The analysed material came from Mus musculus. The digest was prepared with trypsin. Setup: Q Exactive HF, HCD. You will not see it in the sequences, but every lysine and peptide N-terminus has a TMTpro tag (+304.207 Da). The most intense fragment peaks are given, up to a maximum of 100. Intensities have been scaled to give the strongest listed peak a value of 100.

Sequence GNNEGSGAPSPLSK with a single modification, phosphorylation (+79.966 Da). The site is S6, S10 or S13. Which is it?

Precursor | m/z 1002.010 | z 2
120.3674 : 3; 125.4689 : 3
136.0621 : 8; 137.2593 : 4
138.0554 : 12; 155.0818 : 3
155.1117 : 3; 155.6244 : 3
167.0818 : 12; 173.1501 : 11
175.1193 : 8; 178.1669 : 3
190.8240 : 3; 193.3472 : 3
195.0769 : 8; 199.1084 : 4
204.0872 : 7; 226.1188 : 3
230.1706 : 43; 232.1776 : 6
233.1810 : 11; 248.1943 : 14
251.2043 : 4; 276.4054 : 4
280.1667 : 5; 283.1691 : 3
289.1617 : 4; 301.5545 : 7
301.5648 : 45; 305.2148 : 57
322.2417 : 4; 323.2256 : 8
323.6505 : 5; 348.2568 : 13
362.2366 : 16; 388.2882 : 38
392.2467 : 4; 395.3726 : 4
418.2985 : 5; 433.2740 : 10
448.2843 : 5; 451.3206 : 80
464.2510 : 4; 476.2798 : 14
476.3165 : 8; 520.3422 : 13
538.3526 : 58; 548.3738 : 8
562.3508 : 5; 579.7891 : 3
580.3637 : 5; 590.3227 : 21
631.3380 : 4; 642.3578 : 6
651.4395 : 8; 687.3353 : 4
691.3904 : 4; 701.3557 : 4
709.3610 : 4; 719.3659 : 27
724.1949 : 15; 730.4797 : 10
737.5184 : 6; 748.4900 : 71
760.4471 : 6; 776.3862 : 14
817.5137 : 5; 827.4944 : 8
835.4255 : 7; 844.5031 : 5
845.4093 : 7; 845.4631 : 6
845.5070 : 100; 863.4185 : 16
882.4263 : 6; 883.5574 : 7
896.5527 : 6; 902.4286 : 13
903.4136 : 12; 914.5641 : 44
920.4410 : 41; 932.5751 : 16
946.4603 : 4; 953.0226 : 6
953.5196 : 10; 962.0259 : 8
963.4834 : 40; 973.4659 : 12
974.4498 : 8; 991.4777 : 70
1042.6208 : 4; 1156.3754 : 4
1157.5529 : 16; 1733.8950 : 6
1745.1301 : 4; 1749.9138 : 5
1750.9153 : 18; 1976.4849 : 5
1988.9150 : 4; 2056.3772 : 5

A modification at S10 accounts for y2 at 538.3526, y3 at 651.4395 and y4 at 748.4900, whereas one at S13 does not. Ion evidence (b6 at 863.4185, b7 at 920.4410 and b8 at 991.4777) fits S10, not S6. The modified site is S10, giving GNNEGSGAPS[Phospho]PLSK.

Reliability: almost certain, 99%
Ions assigned:
y1	451.3206
y4	748.4900
b8	991.4777
y2	538.3526
intact tag	305.2148
y6-H3PO4	914.5641
b7	920.4410
a8	963.4834
b4	719.3659
b3	590.3227
b1	362.2366
b10-H3PO4	1157.5529
b6	863.4185
b2	476.2798
b5	776.3862
b7-H2O	902.4286
y2-H2O	520.3422
b8-H2O	973.4659
b7-NH3	903.4136
y4-H2O	730.4797
p-H3PO4(2+) 13C	953.5196
y3	651.4395
b8-NH3	974.4498
a6	835.4255
b6-H2O	845.4093
p-H3PO4(2+)	953.0226
a2	448.2843
y5-H3PO4	817.5137
b4-H2O	701.3557
y8-H3PO4	1042.6208
internal GAP	226.1188